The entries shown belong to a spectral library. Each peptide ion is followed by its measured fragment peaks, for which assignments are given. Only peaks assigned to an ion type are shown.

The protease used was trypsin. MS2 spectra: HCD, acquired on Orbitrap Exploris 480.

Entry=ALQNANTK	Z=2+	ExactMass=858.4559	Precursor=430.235
129.10/0.11 (y1-H2O),
130.09/0.05 (y1-NH3),
147.11/0.10 (y1),
157.13/1.00 (a2),
185.13/0.21 (b2),
186.09/0.05 (internal-NA),
188.10/0.02 (internal-NT-CO),
216.10/0.03 (internal-NT),
230.15/0.03 (y2-H2O),
242.15/0.05 (internal-LQ),
243.11/0.04 (internal-QN),
248.16/0.14 (y2),
300.13/0.02 (internal-NAN),
313.19/0.02 (b3),
314.15/0.03 (internal-QNA),
329.17/0.13 (y6-H2O++),
329.67/0.04 (y6-NH3++),
338.18/0.03 (y6++),
344.20/0.03 (y3-H2O),
345.18/0.05 (y3-NH3),
362.21/0.13 (y3),
394.72/0.03 (y7++),
401.18/0.04 (internal-NANT),
415.23/0.02 (y4-H2O),
416.22/0.03 (y4-NH3),
428.19/0.02 (internal-QNAN),
433.24/0.18 (y4),
529.28/0.02 (y5-H2O),
530.26/0.05 (y5-NH3),
547.29/0.32 (y5),
657.34/0.12 (y6-H2O),
658.32/0.37 (y6-NH3),
675.35/0.36 (y6),
788.44/0.03 (y7)
//
Estimated confidence: confident